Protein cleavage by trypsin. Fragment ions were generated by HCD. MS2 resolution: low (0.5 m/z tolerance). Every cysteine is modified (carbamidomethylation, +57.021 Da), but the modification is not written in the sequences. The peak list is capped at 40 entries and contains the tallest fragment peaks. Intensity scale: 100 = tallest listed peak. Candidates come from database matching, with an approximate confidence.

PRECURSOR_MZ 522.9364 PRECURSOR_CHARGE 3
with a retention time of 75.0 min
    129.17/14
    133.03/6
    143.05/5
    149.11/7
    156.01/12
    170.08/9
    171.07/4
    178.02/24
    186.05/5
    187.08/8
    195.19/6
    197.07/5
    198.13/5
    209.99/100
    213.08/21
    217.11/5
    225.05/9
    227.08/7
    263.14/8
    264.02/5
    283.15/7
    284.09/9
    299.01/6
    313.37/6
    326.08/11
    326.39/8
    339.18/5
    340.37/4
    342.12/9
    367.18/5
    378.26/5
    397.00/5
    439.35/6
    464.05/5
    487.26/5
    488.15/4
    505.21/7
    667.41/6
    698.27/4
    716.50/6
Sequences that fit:
- QLACGEGLADLIIGH (firm, 99%)
Mods: only the fixed ones; Molecular formula: C67H111N19O22S; Calculated mass: 1565.7872 Da; Explained intensity: 20%; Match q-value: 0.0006; Observed mass: 1565.787 Da; Order taken from the database: Q1-A3, C4-G7, L8-A9, D10-L11
Peak identities: 156.01 = y1, 213.08 = y2, 225.05 = b2-17, 313.37 = b3, 326.08 = y3, 439.35 = y4, 667.41 = y6, 716.50 = b7